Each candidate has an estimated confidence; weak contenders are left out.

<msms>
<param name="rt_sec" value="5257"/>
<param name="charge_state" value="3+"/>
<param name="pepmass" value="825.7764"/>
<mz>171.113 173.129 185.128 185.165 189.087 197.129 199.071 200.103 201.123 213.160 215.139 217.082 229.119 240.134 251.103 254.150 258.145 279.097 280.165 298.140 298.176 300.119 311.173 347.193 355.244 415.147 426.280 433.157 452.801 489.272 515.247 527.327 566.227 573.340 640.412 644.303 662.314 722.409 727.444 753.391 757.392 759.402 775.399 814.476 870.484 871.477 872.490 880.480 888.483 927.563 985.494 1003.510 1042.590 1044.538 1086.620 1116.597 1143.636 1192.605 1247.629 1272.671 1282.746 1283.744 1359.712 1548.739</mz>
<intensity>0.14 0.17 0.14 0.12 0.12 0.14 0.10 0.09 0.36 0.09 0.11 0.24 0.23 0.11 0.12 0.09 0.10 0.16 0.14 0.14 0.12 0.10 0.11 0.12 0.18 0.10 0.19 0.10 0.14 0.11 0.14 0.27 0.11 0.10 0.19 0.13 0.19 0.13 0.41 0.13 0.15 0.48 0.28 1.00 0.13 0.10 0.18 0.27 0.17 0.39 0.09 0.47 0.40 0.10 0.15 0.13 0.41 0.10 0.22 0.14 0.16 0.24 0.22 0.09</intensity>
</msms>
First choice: LGSAADFLLDISETDLSSLTASIK[Label:13C(6)15N(2)] (confidence 90%)
Modifications: a heavy SILAC label on K24
Calculated monoisotopic mass: 2474.2883 Da
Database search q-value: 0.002
Ion assignments:
814.476 y8
1003.510 b10
727.444 y7
1143.636 y11
1042.590 y10
927.563 y9
201.123 int(IS)
775.399 b8
527.327 y5
217.082 int(SE)
229.119 int(LD)
1359.712 y13
662.314 b7
426.280 y4
640.412 y6
355.244 y3
173.129 int(IS-28)
888.483 b9
757.392 b8-18
515.247 b6
171.113 b2
1272.671 y12
197.129 int(LT-18)
644.303 b7-18
1116.597 b11
189.087 int(SE-28)
489.272 int(DFLL)
311.173 b4-18
215.139 int(LT)
240.134 b3-18
433.157 int(SETD)
199.071 int(SE-18)
258.145 b3
985.494 b10-18
1548.739 b15

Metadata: The sample was digested using trypsin. Fragment spectra were generated by HCD and measured on Q Exactive HF.